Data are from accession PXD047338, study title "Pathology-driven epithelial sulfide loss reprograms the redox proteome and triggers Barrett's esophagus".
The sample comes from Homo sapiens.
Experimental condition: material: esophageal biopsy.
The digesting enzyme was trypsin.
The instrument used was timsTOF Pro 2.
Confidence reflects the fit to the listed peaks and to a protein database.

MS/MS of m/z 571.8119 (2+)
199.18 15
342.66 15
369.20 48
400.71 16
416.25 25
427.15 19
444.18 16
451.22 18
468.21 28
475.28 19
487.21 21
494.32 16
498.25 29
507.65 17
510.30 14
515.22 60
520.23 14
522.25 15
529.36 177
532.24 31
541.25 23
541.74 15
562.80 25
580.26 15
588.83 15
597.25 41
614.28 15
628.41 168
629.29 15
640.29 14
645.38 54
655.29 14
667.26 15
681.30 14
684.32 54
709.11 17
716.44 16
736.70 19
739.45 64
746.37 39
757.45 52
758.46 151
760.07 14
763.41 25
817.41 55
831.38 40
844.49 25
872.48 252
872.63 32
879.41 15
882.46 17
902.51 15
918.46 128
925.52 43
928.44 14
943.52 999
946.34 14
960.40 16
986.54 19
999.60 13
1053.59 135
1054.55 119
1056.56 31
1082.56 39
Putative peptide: AQADEVLQLR (very high, 99%)
Bond coverage: 5 of 9 | Source protein: Periplakin (PPL, O60437) | Location: 1005-1014 | Order not fixed by the main ion series: A1-Q2, L7-R10
Matched peaks:
- 487.21: a5
- 515.22: b5
- 562.80: p-H2O++
- 597.25: b6-NH3
- 614.28: b6
- 628.41: y5
- 739.45: y6-H2O
- 757.45: y6
- 872.48: y7
- 925.52: y8-H2O
- 943.52: y8
- 1054.55: y9-NH3